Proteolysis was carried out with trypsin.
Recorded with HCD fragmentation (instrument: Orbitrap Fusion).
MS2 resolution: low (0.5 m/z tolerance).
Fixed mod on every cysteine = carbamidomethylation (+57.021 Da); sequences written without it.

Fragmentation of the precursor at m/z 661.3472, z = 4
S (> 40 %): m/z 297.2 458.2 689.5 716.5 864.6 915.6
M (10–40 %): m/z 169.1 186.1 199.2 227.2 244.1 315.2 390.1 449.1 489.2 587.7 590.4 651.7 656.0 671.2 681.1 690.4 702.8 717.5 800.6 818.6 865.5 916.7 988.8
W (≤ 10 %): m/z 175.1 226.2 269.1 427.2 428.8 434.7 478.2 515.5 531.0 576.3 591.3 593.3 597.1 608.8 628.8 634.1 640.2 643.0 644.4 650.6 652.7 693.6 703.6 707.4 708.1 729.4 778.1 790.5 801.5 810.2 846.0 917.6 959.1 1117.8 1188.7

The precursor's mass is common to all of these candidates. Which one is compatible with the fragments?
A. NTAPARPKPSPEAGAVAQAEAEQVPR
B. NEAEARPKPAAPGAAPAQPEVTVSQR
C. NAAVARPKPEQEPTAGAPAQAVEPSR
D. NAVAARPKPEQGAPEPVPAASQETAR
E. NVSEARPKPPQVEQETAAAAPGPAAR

B (NEAEARPKPAAPGAAPAQPEVTVSQR). Matched ions (b and y): 7 for A, 21 for B, 7 for C, 7 for D and 7 for E.

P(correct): 99%
Assigned peaks: 175.1: y1, 390.1: y3, 489.2: y4, 590.4: y5, 689.5: y6, 818.6: y7, 915.6: y8, 458.2: y8^2, 244.1: b2, 315.2: b3, 515.5: b5, 671.2: b6, 681.1: b14^2, 716.5: b15^2, 478.2: b15^3, 864.6: b18^2, 226.2: b2-H2O, 227.2: b2-NH3, 297.2: b3-H2O, 427.2: b4-NH3, 707.4: b15-H2O^2, 800.6: b17^2 or y24^3, 591.3: y5 M+1, 690.4: y6 M+1, 916.7: y8 M+1